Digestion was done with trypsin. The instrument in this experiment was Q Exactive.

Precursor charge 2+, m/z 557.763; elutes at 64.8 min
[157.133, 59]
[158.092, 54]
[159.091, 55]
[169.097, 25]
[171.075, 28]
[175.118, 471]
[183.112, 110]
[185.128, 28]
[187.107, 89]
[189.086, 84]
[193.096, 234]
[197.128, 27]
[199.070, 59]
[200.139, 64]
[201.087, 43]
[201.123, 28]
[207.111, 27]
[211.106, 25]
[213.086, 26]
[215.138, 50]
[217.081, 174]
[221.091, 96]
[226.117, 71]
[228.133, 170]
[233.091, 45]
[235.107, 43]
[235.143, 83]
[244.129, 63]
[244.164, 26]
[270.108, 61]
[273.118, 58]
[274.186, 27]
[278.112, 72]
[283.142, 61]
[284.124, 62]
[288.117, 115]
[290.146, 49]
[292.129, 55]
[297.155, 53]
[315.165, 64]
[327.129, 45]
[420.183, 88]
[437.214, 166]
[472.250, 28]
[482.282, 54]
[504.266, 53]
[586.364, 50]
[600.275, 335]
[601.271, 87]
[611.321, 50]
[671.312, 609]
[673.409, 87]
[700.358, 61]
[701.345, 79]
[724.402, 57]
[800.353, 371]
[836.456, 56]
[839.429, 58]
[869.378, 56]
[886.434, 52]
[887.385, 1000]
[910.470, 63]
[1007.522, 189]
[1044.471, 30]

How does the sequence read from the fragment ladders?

Neutral mass 1113.511 Da (precursor m/z 557.763, 2+).

y series (read from the C-terminus; start 19.018, water plus a proton):
y1 175.118: +156.100 = R
y2 290.146: +115.028 = D
y3 437.214: +147.068 = F
y4 600.275: +163.061 = Y
y5 671.312: +71.037 = A
y6 800.353: +129.041 = E
y7 887.385: +87.032 = S
MH+ exceeds the last y ion by 227.13, corresponding to maybe A + R, or L/I + N, or Q + V; order not shown

Starting from a proton (1.007), the b series reads from the N-terminus:
b(n) 228.133: +227.126 = maybe A + R, or L/I + N, or Q + V; order not shown
b(n) 315.165: +87.032 = S

These singly charged ions give only part of the sequence: <227.126>SEAYFDR.

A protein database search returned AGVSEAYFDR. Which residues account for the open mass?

227.126 Da is AGV, whose residues add up to 227.127.
Its calculated mass is 1113.509 Da, and the precursor gives 1113.511.

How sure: confident, 99%
Matched peaks: y1+ (175.118), y2+ (290.146), y3+ (437.214), y4+ (600.275), y5+ (671.312), y6+ (800.353), y7+ (887.385), b3+ (228.133), b4+ (315.165), y1-NH3+ (158.092), y2-NH3+ (273.118), y3-NH3+ (420.183), y7-H2O+ (869.378), b4-H2O+ (297.155), a3+ (200.139), internal VS-H2O (169.097), internal VS (187.107), internal SE-CO (189.086), internal SE-H2O (199.070), internal EA (201.087), internal AY-CO (207.111), internal SE (217.081), internal GVS-H2O (226.117), internal AY (235.107), internal GVS (244.129), internal SEA-H2O (270.108), internal SEA (288.117)